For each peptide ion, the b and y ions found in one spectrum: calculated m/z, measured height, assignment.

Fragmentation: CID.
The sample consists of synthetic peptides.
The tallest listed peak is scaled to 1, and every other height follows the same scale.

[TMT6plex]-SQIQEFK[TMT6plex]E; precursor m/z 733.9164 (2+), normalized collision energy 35
[317.202, 0.196] [b1]
[445.261, 0.348] [b2]
[505.318, 0.228] [y2]
[511.790, 0.011] [y6++]
[558.345, 0.261] [b3]
[575.819, 0.076] [y7++]
[652.387, 0.815] [y3]
[660.390, 1.000] [b7++]
[686.403, 0.315] [b4]
[781.429, 0.250] [y4]
[815.446, 0.435] [b5]
[909.488, 0.359] [y5]
[962.514, 0.185] [b6]
[1022.572, 0.315] [y6]
[1150.631, 0.163] [y7]

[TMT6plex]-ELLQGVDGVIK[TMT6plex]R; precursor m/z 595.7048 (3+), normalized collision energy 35
[175.119, 0.010] [y1]
[359.213, 0.040] [b1]
[401.279, 1.000] [y5++]
[458.793, 0.020] [y6++]
[472.297, 0.070] [b2]
[536.837, 0.030] [y8++]
[585.381, 0.070] [b3]
[645.461, 0.040] [y3]
[657.409, 0.050] [y10++]
[713.440, 0.110] [b4]
[770.461, 0.060] [b5]
[801.551, 0.040] [y5]
[805.998, 0.100] [b11++]
[869.529, 0.030] [b6]
[916.578, 0.020] [y6]
[984.556, 0.270] [b7]
[1041.578, 0.020] [b8]
[1072.668, 0.010] [y8]
[1140.646, 0.010] [b9]

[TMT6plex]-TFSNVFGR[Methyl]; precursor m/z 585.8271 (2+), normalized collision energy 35
[189.135, 0.140] [y1]
[246.156, 0.030] [y2]
[303.672, 0.130] [y5++]
[331.218, 0.310] [b1]
[393.224, 0.120] [y3]
[478.286, 0.190] [b2]
[492.293, 0.090] [y4]
[565.318, 0.160] [b3]
[606.336, 0.130] [y5]
[679.361, 0.590] [b4]
[693.368, 0.370] [y6]
[778.430, 1.000] [b5]
[840.436, 0.710] [y7]
[925.498, 0.600] [b6]
[982.520, 0.770] [b7]

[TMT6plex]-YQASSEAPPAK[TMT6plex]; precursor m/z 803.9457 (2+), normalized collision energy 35
[376.276, 0.120] [y1]
[393.234, 0.090] [b1]
[447.313, 0.040] [y2]
[521.292, 0.150] [b2]
[543.803, 0.010] [y9++]
[544.366, 0.130] [y3]
[592.329, 0.130] [b3]
[607.833, 0.020] [y10++]
[641.418, 1.000] [y4]
[679.361, 0.110] [b4]
[712.456, 0.300] [y5]
[766.393, 0.090] [b5]
[841.498, 0.040] [y6]
[895.436, 0.390] [b6]
[928.530, 0.090] [y7]
[966.473, 0.690] [b7]
[1015.562, 0.110] [y8]
[1063.526, 0.040] [b8]
[1086.599, 0.120] [y9]
[1214.658, 0.070] [y10]
[1231.616, 0.050] [b10]

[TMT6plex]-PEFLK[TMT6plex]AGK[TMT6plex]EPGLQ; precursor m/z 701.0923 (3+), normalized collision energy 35
[414.235, 0.250] [y4]
[456.266, 0.250] [b2]
[537.342, 0.354] [b5++]
[543.277, 0.042] [y5]
[572.860, 0.250] [b6++]
[601.371, 0.146] [b7++]
[603.334, 0.146] [b3]
[693.429, 0.062] [y9++]
[716.418, 0.146] [b4]
[749.971, 0.146] [y10++]
[780.000, 0.229] [b8++]
[823.506, 0.500] [y11++]
[844.521, 1.000] [b9++]
[888.027, 0.083] [y12++]
[893.048, 0.021] [b10++]
[900.535, 0.354] [y6]
[921.558, 0.125] [b11++]
[957.557, 0.188] [y7]
[978.100, 0.229] [b12++]
[1028.594, 0.167] [y8]
[1073.676, 0.042] [b5]
[1144.713, 0.021] [b6]

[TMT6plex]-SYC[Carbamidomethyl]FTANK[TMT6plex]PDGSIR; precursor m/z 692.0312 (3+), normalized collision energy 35
[317.202, 0.039] [b1]
[432.257, 0.921] [y4]
[480.266, 0.039] [b2]
[501.301, 0.039] [y7++]
[547.283, 0.026] [y5]
[558.322, 0.039] [y8++]
[593.841, 0.066] [y9++]
[640.296, 0.053] [b3]
[644.336, 0.237] [y6]
[715.879, 0.487] [b8++]
[717.899, 0.066] [y11++]
[764.405, 0.026] [b9++]
[787.365, 0.053] [b4]
[797.914, 0.039] [y12++]
[821.919, 1.000] [b10++]
[850.429, 0.066] [b11++]
[879.446, 0.105] [y13++]
[888.412, 0.066] [b5]
[893.945, 0.079] [b12++]
[950.487, 0.171] [b13++]
[959.449, 0.750] [b6]
[1073.492, 0.039] [b7]
[1186.674, 0.013] [y9]

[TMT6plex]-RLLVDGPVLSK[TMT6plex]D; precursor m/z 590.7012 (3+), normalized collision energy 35
[306.723, 0.020] [b3++]
[356.258, 0.020] [b4++]
[386.271, 0.020] [b1]
[413.771, 1.000] [b5++]
[442.282, 0.060] [b6++]
[444.274, 0.010] [y6++]
[491.303, 0.160] [y2]
[540.342, 0.250] [b8++]
[578.335, 0.170] [y3]
[579.832, 0.050] [y9++]
[596.884, 0.020] [b9++]
[640.400, 0.040] [b10++]
[691.419, 0.130] [y4]
[692.916, 0.010] [y11++]
[711.508, 0.020] [b4]
[790.487, 0.030] [y5]
[826.535, 0.040] [b5]
[883.556, 0.020] [b6]
[887.540, 0.020] [y6]
[944.561, 0.380] [y7]
[1079.677, 0.020] [b8]

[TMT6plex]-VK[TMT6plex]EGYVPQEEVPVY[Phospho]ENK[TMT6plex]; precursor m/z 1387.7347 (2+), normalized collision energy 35
[490.319, 0.030] [y2]
[619.361, 0.040] [y3]
[686.497, 0.050] [b2]
[815.539, 0.130] [b3]
[862.391, 0.050] [y4]
[872.561, 0.040] [b4]
[907.509, 0.010] [b12++]
[961.459, 0.050] [y5]
[1035.624, 0.290] [b5]
[1058.512, 0.580] [y6]
[1078.558, 0.020] [b14++]
[1134.692, 1.000] [b6]
[1157.581, 0.170] [y7]
[1223.619, 0.060] [y16++]
[1231.745, 0.030] [b7]
[1286.623, 0.010] [y8]
[1359.804, 0.060] [b8]
[1488.846, 0.080] [b9]
[1543.724, 0.120] [y10]
[1617.889, 0.170] [b10]
[1640.777, 0.510] [y11]
[1716.957, 0.400] [b11]
[1739.845, 0.060] [y12]
[1913.078, 0.060] [b13]
[1959.930, 0.070] [y14]

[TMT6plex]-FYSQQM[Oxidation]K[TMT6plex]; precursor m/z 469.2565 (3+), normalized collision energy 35
[262.159, 0.063] [y2++]
[326.189, 0.329] [y3++]
[376.276, 0.595] [y1]
[377.239, 0.114] [b1]
[390.218, 0.152] [y4++]
[433.734, 0.468] [y5++]
[523.311, 0.684] [y2]
[540.302, 1.000] [b2]
[627.334, 0.203] [b3]
[651.370, 0.506] [y3]
[755.393, 0.316] [b4]
[779.428, 0.025] [y4]

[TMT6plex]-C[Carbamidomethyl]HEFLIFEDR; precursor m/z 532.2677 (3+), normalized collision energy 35
[175.119, 0.080] [y1]
[264.134, 0.050] [b2++]
[290.146, 0.120] [y2]
[328.655, 0.430] [b3++]
[340.174, 0.030] [y5++]
[390.201, 0.030] [b1]
[396.716, 0.020] [y6++]
[402.189, 1.000] [b4++]
[419.188, 0.150] [y3]
[458.731, 0.840] [b5++]
[470.250, 0.030] [y7++]
[515.273, 0.510] [b6++]
[527.260, 0.120] [b2]
[566.257, 0.640] [y4]
[588.807, 0.050] [b7++]
[653.329, 0.150] [b8++]
[656.302, 0.110] [b3]
[679.341, 0.560] [y5]
[710.842, 0.100] [b9++]
[792.425, 0.260] [y6]
[803.371, 0.060] [b4]
[916.455, 0.060] [b5]
[939.493, 0.100] [y7]
[1029.539, 0.010] [b6]
[1068.536, 0.010] [y8]

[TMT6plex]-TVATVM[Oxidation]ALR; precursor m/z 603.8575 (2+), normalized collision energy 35
[331.218, 1.000] [b1]
[430.286, 1.000] [b2]
[501.323, 1.000] [b3]
[701.440, 1.000] [b5]
[777.429, 1.000] [y7]
[876.497, 1.000] [y8]
[919.512, 1.000] [b7]
[1032.596, 1.000] [b8]

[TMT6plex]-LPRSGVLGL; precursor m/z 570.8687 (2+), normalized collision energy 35
[189.123, 0.050] [y2]
[302.207, 0.050] [y3]
[342.224, 0.050] [b4++]
[343.254, 0.380] [b1]
[370.734, 0.050] [b5++]
[420.269, 0.130] [b6++]
[440.307, 0.050] [b2]
[458.297, 0.010] [y5]
[476.811, 0.340] [b7++]
[505.321, 0.380] [b8++]
[596.408, 0.020] [b3]
[701.430, 0.020] [y7]
[740.462, 0.020] [b5]
[798.483, 1.000] [y8]
[839.530, 0.100] [b6]
[952.614, 0.070] [b7]
[1009.636, 0.030] [b8]

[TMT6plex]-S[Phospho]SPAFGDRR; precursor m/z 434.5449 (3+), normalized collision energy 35
[166.114, 1.000] [y2++]
[175.119, 0.180] [y1]
[223.627, 0.020] [y3++]
[252.138, 0.040] [y4++]
[325.672, 0.100] [y5++]
[331.220, 0.070] [y2]
[361.191, 0.030] [y6++]
[397.169, 0.090] [b1]
[409.717, 0.230] [y7++]
[453.233, 0.220] [y8++]
[484.201, 0.040] [b2]
[503.268, 0.040] [y4]
[564.258, 0.150] [b8++]
[581.253, 0.020] [b3]
[650.337, 0.020] [y5]
[652.290, 0.140] [b4]
[799.359, 0.020] [b5]
[856.380, 0.010] [b6]
[971.407, 0.230] [b7]